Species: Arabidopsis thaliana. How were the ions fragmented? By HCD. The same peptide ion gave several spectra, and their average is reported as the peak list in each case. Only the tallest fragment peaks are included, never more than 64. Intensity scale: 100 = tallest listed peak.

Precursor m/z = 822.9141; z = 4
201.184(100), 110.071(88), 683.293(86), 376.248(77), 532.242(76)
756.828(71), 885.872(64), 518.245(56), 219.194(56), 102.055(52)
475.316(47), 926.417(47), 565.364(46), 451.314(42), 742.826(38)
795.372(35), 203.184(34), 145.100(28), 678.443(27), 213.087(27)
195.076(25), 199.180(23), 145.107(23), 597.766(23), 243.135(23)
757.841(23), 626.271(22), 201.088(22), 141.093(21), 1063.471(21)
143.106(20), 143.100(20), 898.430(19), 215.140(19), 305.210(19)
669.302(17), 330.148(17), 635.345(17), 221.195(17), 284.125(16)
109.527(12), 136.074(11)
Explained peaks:
- immonium E, 102.055
- immonium H, 110.071
- internal EA, 201.088
- internal TL, 215.140
- internal LE, 243.135
- whole tag, 305.210
- b1, 376.248
- y1, 451.314
- b2, 475.316
- b6^2, 532.242
- y2, 565.364
- b7^2, 597.766
- b8^2, 626.271
- b3, 635.345
- y3, 678.443
- b9^2, 683.293
- b10^2, 756.828
- b4, 795.372
- b12^2, 885.872
- a5, 898.430
- b5, 926.417
- b6, 1063.471
Suggested sequence: (+304.21)-AVC(+57.02)C(+57.02)MHMGNFEEAETLLLEALNK(+304.21) (firm)
Mods: an iTRAQ 8-plex tag on the N-terminus, carbamidomethylation on C3, carbamidomethylation on C4 and an iTRAQ 8-plex tag on K23; Formula: C127[13C]14H230N36[15N]2O43S4; Theoretical neutral mass: 3287.6272 Da; Matched intensity: 62%; Protein match: Coatomer subunit epsilon-1 (At1g30630, Q9SA78); Protein's organism: Arabidopsis thaliana